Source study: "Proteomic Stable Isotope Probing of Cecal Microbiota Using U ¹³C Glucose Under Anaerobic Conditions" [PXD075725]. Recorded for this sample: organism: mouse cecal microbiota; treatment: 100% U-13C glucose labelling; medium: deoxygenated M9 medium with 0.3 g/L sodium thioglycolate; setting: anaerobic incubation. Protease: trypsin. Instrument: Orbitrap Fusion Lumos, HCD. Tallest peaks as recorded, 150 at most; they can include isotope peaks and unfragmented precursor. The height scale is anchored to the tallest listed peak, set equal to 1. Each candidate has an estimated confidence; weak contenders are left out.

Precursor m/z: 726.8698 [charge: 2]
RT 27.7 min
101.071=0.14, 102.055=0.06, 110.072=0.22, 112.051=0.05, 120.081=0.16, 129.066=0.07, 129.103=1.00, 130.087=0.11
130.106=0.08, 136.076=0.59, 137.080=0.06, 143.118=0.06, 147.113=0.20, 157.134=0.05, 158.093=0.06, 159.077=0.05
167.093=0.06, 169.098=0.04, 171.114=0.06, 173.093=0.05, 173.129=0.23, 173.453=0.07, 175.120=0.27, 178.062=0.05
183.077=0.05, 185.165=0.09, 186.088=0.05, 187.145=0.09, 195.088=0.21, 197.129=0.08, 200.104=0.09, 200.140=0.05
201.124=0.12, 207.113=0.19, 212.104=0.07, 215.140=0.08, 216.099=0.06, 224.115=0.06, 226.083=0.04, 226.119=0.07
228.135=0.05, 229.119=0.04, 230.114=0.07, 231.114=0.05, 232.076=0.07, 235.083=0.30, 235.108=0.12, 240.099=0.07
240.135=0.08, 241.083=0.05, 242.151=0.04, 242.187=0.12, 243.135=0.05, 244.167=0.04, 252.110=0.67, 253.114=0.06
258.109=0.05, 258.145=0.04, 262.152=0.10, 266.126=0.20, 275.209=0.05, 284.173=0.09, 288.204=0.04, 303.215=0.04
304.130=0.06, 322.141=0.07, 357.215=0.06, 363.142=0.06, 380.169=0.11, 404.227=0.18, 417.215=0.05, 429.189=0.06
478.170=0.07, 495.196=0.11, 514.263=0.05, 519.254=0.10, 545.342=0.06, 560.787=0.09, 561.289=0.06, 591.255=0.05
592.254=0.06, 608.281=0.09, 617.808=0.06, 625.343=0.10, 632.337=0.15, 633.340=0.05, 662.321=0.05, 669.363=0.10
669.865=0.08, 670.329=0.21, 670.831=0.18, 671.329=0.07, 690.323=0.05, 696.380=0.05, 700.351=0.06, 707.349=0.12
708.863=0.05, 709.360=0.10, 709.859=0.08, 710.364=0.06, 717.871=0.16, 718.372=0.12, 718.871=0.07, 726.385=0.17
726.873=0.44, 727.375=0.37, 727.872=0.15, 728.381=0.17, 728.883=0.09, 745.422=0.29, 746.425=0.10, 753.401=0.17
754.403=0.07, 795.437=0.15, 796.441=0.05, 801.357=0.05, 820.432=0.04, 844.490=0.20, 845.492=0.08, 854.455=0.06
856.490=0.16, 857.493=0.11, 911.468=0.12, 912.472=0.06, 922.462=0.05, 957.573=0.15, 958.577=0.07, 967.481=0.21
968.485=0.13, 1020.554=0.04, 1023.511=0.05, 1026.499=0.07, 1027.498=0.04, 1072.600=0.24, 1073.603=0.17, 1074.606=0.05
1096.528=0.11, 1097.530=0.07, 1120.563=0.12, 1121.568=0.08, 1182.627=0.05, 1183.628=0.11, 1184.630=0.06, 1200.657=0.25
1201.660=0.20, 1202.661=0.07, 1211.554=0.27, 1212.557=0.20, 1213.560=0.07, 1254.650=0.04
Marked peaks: 136.076 (immonium Y), 726.873 (precursor^2), 727.375 (precursor^2 M+1), 175.120 (y1), 1211.554 (y11), 967.481 (y9), 670.329 (y12^2), 1212.557 (y11 M+1), 670.831 (y12^2 M+1), 717.871 (precursor-H2O^2), 727.872 (precursor^2 M+2), 795.437 (y7), 968.485 (y9 M+1), 718.372 (precursor-H2O^2 M+1), 242.187 (b2), 1096.528 (y10), 1097.530 (y10 M+1), 718.871 (precursor-H2O^2 M+2), 1213.560 (y11 M+2), 671.329 (y12^2 M+2), 357.215 (b3), 158.093 (y1-NH3), 545.342 (y5), 137.080 (immonium Y M+1), 102.055 (immonium E), 796.441 (y7 M+1), 288.204 (y2)
Best match: LKDEGDSYGSLLR (very high, 99%)
Monoisotopic mass: 1451.7256 Da
Precursor mass error: -0.4 ppm
Share of listed intensity explained: 26%
Bond coverage: 8 of 12
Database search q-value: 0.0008
Observed mass: 1451.725 Da
Order not fixed by the main ion series: G5-D6, S7-Y8, G9-L11
Likely co-fragmented peptide: NHQDLVIIDTAGR (2+, m/z 726.38): 252.110 (b2), 380.169 (b3), 404.227 (y4), 495.196 (b4), 519.254 (y5), 608.281 (b5), 632.337 (y6), 707.349 (b6), 745.422 (y7), 820.432 (b7), 844.490 (y8), 957.573 (y9), 1072.600 (y10), 1200.657 (y11)